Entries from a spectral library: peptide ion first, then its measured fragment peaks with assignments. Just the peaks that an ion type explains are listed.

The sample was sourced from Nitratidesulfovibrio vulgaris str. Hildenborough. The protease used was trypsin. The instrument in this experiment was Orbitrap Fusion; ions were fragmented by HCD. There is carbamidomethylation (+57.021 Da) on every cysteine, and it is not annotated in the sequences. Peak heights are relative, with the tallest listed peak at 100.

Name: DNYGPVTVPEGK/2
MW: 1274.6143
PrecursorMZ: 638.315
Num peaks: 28
136.076 21 Imm-Y
169.134 7 internal PV-CO
186.124 3 y(2)-H2O
197.129 4 internal PV
202.083 7 a(2)
204.135 17 y(2)
212.068 8 b(2)-H2O
213.051 10 b(2)-NH3
227.104 3 internal PE
230.078 50 b(2)
254.151 3 internal GPV
280.166 5 internal PVT-H2O
284.126 3 internal PEG
298.177 5 internal PVT
333.179 3 y(3)
376.116 5 b(3)-NH3
393.142 6 b(3)
412.221 7 y(4)-H2O
413.739 9 y(8)^2
430.231 100 y(4)
433.137 5 b(4)-NH3
450.164 4 b(4)
529.301 9 y(5)
630.349 22 y(6)
729.417 6 y(7)
826.471 31 y(8)
883.492 35 y(9)
1046.555 7 y(10)
P(correct): 99%

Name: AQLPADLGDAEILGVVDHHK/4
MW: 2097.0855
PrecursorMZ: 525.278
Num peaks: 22
110.072 42 Imm-H
129.103 52 y(1)-H2O
147.113 21 y(1)
183.077 18 b(2)-NH3
200.104 92 b(2)
266.163 14 y(2)-H2O
284.125 75 internal PAD
284.173 18 y(2)
313.188 45 b(3)
316.115 19 internal DAE
373.137 22 internal GDAE
397.210 43 internal LPAD
421.231 26 y(3)
452.755 18 y(8)^2
536.261 17 y(4)
596.304 51 b(6)
609.335 16 y(11)^2
617.319 14 y(5)-H2O
635.329 35 y(5)
773.409 15 y(7)-H2O
791.420 100 y(7)
904.506 64 y(8)
P(correct): 99%

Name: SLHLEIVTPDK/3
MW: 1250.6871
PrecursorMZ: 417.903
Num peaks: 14
110.072 37 Imm-H
129.103 34 y(1)-H2O
130.087 12 y(1)-NH3
147.113 36 y(1)
173.129 11 a(2)
213.087 17 internal PD
262.141 42 y(2)
338.183 76 b(3)
359.193 100 y(3)
380.195 13 internal HLE
451.268 38 b(4)
460.242 60 y(4)
580.312 79 b(5)
693.397 16 b(6)
P(correct): 99%

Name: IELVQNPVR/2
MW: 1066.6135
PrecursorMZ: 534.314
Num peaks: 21
101.071 5 Imm-Q
102.055 2 Imm-E
175.120 16 y(1)
185.166 10 internal LV-CO
197.129 2 internal PV
213.161 3 internal LV
215.140 43 a(2)
228.135 4 internal VQ
243.135 68 b(2)
354.215 7 y(3)-NH3
356.219 15 b(3)
371.242 14 y(3)
468.258 2 y(4)-NH3
485.285 19 y(4)
596.320 6 y(5)-NH3
613.345 60 y(5)
712.414 50 y(6)
808.474 3 y(7)-NH3
825.498 100 y(7)
936.530 2 y(8)-H2O
954.540 37 y(8)
P(correct): 99%